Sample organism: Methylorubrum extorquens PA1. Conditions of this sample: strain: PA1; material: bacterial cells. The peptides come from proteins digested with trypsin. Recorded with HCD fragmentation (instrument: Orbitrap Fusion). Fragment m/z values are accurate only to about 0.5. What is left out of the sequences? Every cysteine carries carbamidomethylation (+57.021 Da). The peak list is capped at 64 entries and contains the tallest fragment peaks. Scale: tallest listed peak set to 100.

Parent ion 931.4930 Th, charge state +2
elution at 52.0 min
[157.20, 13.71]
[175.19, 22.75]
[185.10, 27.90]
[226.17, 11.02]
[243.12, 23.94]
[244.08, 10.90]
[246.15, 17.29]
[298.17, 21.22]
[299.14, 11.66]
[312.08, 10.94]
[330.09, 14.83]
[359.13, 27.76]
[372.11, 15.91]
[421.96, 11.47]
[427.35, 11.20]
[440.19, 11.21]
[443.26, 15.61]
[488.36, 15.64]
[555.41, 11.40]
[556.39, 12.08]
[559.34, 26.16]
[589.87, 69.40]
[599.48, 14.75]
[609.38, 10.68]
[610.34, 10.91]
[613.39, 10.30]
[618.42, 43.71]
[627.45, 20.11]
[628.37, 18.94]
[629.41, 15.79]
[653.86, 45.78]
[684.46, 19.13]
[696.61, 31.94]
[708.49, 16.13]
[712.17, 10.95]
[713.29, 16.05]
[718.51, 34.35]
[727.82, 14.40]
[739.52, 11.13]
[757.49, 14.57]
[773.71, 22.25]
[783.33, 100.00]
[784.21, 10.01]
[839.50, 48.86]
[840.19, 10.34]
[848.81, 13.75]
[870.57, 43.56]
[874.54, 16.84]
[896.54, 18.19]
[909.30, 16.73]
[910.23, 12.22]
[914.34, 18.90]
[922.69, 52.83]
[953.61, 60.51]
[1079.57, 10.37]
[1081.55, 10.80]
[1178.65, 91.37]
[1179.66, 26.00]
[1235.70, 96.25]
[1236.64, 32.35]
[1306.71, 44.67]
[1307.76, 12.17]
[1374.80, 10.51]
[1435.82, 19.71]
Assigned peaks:
* 157.20 = a2 or y1-H2O
* 175.19 = y1
* 185.10 = b2
* 246.15 = y2
* 298.17 = b3
* 359.13 = y3
* 427.35 = b4
* 488.36 = y4
* 556.39 = b5
* 559.34 = y5
* 589.87 = y11²⁺
* 599.48 = a6
* 609.38 = b6-H2O
* 618.42 = y12²⁺
* 627.45 = b6
* 653.86 = y13²⁺
* 684.46 = b7
* 696.61 = y6
* 718.51 = y14²⁺
* 783.33 = y7
* 784.21 = y7 13C
* 839.50 = y16²⁺
* 896.54 = y8
* 922.69 = prec-H2O²⁺
* 953.61 = y9
* 1079.57 = b11
* 1081.55 = y10
* 1178.65 = y11
* 1179.66 = y11 13C
* 1235.70 = y12
* 1236.64 = y12 13C
* 1306.71 = y13
* 1307.76 = y13 13C
* 1374.80 = b14
* 1435.82 = y14
Suggested sequence: ALLEEAGPQGLSHAEIAR (prob. 99%)
Modified residues: none
Chemical formula: C80H132N24O27
Calculated monoisotopic mass: 1860.9694 Da
Mass error: +1.1 ppm
Intensity explained: 72%
Backbone bonds with an ion: 16 of 17
Precursor neutral mass: 1860.971 Da
Residues the ladder does not order: A1-L2